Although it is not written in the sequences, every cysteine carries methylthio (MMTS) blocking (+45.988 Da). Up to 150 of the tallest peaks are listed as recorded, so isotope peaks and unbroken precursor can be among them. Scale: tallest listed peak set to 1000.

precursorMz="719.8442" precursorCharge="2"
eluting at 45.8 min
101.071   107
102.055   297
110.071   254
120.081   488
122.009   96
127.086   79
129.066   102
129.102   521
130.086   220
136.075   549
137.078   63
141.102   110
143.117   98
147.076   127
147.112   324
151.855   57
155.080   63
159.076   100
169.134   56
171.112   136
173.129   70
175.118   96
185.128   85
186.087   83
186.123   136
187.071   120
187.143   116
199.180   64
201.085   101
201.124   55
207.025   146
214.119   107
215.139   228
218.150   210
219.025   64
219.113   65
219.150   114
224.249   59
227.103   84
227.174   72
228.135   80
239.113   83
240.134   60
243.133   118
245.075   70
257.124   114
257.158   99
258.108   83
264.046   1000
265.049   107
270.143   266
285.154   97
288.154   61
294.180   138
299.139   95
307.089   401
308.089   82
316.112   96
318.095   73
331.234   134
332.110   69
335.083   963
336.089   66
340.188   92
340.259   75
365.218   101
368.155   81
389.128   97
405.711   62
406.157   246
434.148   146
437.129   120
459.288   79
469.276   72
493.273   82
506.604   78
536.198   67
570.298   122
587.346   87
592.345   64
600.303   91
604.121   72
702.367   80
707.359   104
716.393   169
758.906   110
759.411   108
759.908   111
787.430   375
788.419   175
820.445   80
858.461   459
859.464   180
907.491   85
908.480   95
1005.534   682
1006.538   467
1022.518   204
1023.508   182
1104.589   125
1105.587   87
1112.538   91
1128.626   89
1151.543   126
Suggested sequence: CGGAVFAAEQQLAK
Conf.: 99%
Lower-ranked matches: none close
Modified residues: only the fixed ones
Molecular formula: C61H99N17O19S2
Calculated monoisotopic mass: 1437.6745 Da
Precursor error: -0.4 ppm
Matched intensity: 53%
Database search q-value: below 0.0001
Protein match: Muscle LIM protein Mlp84B-like (LOC103523001, A0A3Q0JJV1)
Residues: 139-152
Observed mass: 1437.674 Da
Marked peaks: {"101.071": "immonium Q", "102.055": "immonium E", "120.081": "immonium F", "122.009": "a1", "129.102": "y1-18", "130.086": "y1-17", "147.112": "y1", "186.087": "internal-GGA", "201.124": "y2-17", "207.025": "b2", "218.150": "y2", "228.135": "internal-GAV", "264.046": "b3", "265.049": "b3 M+1", "285.154": "internal-GGAV", "307.089": "a4", "308.089": "a4 M+1", "331.234": "y3", "335.083": "b4", "336.089": "b4 M+1", "406.157": "a5", "434.148": "b5", "459.288": "y4", "587.346": "y5", "716.393": "y6", "787.430": "y7", "858.461": "y8", "859.464": "y8 M+1", "1005.534": "y9", "1006.538": "y9 M+1", "1104.589": "y10", "1105.587": "y10 M+1"}

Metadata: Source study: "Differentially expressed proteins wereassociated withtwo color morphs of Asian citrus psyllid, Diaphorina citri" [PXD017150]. Derived from Diaphorina citri. Protease for the digest: trypsin. Data acquired on Q Exactive.